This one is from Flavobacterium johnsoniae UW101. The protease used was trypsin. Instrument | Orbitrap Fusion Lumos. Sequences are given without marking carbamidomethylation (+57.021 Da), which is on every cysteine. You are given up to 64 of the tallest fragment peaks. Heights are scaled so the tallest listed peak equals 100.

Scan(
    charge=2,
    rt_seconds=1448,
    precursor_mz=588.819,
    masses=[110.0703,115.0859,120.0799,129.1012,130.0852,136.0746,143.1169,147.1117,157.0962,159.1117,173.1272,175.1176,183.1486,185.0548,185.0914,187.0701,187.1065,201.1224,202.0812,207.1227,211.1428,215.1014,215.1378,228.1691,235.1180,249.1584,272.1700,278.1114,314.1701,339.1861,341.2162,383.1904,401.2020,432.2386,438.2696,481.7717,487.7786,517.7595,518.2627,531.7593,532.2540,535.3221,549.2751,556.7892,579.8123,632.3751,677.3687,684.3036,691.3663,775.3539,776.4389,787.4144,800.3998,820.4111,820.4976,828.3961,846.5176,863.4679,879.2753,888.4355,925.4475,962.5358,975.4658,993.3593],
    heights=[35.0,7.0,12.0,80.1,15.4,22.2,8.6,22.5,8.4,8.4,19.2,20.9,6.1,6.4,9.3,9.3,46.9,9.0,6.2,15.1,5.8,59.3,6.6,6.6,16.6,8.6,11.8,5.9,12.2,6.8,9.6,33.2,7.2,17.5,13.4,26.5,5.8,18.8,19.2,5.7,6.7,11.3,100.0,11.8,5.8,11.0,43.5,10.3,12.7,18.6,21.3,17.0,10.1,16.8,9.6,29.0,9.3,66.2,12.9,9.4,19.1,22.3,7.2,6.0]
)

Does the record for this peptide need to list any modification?
Nope.

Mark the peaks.
136.0746	immonium Y
175.1176	y1
187.1065	a2
215.1014	b2
228.1691	int(VK)
278.1114	int(GYG)
314.1701	b3
339.1861	y6^2
383.1904	b4-H2O
401.2020	b4
432.2386	y8^2
481.7717	y9^2
532.2540	y5-NH3
549.2751	y5
579.8123	p-H2O^2
677.3687	y6
776.4389	y7
863.4679	y8
962.5358	y9

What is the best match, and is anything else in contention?
DVVSVKPGYGR
Match confidence: confident
Not ruled out: n/a

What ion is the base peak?
What appears at m/z 549.2751 is y5, namely the last 5 residues (PGYGR), charge 1+.

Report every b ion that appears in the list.
b2, b3 and b4.

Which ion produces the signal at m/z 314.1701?
Peak at m/z 314.1701, assigned b3: the first 3 residues (DVV), charge 1+.